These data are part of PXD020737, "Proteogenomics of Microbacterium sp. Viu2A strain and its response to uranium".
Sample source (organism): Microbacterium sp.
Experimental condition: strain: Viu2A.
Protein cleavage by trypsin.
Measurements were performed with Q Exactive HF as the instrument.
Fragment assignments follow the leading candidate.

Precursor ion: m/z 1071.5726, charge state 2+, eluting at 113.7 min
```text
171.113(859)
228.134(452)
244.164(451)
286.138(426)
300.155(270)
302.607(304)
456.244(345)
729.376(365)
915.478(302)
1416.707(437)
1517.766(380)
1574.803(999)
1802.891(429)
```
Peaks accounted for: 244.164 y2 +PK | 729.376 y7 | 915.478 y9 +SV | 171.113 b2 +AV | 228.134 b3 +G | 456.244 b5 +ID | 286.138 int GID | 300.155 int LEG
Likeliest peptide: AVGIDLGTTNSVVSVLEGGEPK
Chance of being right: 90%
Backbone bonds with an ion: 6 of 21
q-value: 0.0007
Residues whose order the peaks leave open: A1-V2, I4-D5, L6-V13, S14-V15, L16-E20, P21-K22